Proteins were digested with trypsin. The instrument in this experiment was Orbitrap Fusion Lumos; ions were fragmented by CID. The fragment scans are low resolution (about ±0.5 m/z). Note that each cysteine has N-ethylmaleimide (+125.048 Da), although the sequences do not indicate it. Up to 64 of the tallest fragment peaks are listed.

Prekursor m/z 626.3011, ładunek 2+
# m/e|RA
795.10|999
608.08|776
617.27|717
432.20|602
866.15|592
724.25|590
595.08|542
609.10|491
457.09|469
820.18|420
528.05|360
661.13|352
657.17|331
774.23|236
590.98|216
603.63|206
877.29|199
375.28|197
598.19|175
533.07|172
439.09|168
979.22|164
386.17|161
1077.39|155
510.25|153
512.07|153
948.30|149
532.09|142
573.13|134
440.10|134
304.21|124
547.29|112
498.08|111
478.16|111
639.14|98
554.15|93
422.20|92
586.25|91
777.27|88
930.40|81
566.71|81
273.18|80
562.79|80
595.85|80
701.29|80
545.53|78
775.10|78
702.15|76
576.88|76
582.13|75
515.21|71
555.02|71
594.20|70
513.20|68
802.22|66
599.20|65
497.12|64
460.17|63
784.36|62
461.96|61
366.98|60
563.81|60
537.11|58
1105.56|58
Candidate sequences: {"GSQLAAEYGAER": "99%"}
Mods: none
Molecular formula: C52H82N16O20
Theoretical neutral mass: 1250.5891 Da
Mass error: -1.2 ppm
Intensity explained: 59%
Peak assignments: y2 at 304.21, y3 at 375.28, y4 at 432.20, y5 at 595.08, y6 at 724.25, y7 at 795.10, y8 at 866.15, y9 at 979.22, y10++ at 554.15, b3 at 273.18, b4 at 386.17, b5 at 457.09, b6 at 528.05, b7 at 657.17, b8 at 820.18, b9 at 877.29, b10 at 948.30, b11 at 1077.39, y7-H2O at 777.27, b5-H2O at 439.09, b6-H2O at 510.25, b7-H2O at 639.14, b8-H2O at 802.22, b10-H2O at 930.40, prec-H2O++ at 617.27